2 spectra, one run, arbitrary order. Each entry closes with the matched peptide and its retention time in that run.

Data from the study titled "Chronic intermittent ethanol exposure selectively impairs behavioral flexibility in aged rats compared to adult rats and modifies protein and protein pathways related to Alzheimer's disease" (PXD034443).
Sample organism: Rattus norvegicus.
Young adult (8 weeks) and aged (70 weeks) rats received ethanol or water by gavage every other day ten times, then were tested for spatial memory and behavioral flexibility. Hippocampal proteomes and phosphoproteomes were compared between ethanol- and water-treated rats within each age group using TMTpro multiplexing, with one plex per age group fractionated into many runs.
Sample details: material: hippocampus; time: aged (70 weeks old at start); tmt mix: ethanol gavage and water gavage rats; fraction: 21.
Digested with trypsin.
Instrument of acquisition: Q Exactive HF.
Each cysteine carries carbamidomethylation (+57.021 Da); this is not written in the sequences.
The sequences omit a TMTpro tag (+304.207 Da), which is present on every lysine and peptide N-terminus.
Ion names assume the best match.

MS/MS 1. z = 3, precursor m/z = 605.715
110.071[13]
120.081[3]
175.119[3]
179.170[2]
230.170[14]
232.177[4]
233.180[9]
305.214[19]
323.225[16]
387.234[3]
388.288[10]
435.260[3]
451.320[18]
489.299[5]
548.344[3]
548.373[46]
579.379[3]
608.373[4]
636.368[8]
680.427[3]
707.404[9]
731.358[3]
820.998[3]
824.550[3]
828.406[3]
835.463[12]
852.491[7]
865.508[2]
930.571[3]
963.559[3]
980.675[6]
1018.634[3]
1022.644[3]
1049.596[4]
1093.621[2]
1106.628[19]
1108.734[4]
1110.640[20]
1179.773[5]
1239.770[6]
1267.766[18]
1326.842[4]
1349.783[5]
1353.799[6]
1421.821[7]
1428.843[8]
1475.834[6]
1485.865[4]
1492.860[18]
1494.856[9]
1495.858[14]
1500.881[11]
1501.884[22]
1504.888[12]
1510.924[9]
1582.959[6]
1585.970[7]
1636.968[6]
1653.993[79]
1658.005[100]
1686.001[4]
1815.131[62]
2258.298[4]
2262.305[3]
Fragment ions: {"451.32": "y1", "548.37": "y2", "980.68": "y3", "1108.73": "y4", "1179.77": "y5", "1326.84": "y6", "489.30": "b2", "636.37": "b3", "707.40": "b4", "835.46": "b5", "1267.77": "b6", "608.37": "a3", "1239.77": "a6", "1815.13": "precursor", "120.08": "immonium F", "305.21": "cleaved tag"}
Assignment: PSFAQKPK
Posterior probability: 99%
Competing matches: none in contention
Eluted at 42.5 min

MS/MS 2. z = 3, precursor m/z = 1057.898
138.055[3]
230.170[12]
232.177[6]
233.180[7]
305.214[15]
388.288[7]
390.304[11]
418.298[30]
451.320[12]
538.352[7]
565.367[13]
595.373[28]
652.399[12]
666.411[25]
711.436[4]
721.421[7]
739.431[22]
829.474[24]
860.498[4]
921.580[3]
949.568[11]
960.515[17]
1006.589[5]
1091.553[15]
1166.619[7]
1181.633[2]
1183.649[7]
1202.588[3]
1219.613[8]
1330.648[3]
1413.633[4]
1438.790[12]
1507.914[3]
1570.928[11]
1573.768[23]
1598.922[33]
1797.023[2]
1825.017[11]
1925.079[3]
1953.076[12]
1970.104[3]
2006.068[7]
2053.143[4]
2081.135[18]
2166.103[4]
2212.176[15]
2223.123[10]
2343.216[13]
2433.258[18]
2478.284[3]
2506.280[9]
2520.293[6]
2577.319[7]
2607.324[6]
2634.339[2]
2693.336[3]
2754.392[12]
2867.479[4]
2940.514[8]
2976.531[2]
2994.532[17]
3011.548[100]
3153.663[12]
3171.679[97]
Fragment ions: {"451.32": "y1", "538.35": "y2", "595.37": "y3", "666.41": "y4", "829.47": "y5", "960.52": "y6", "1091.55": "y7", "1219.61": "y8", "1573.77": "y11", "2006.07": "y12", "2166.10": "y13", "2223.12": "y14", "2433.26": "y16", "2520.29": "y17", "2607.32": "y18", "2754.39": "y19", "418.30": "b1", "565.37": "b2", "652.40": "b3", "739.43": "b4", "949.57": "b6", "1006.59": "b7", "1166.62": "b8", "1598.92": "b9", "1825.02": "b11", "1953.08": "b12", "2081.14": "b13", "2212.18": "b14", "2343.22": "b15", "2506.28": "b16", "2577.32": "b17", "2634.34": "b18", "1202.59": "y8-NH3", "1330.65": "y9-NH3", "721.42": "b4-H2O", "390.30": "a1", "711.44": "a4", "1570.93": "a9", "1797.02": "a11", "1925.08": "a12", "2053.14": "a13", "2478.28": "a16", "3171.68": "precursor", "860.50": "internal PLGCK", "305.21": "cleaved tag"}
Assignment: IFSSPLGCKPEQQMMYAGSK
Posterior probability: 99%
Competing matches: none in contention
Eluted at 75.7 min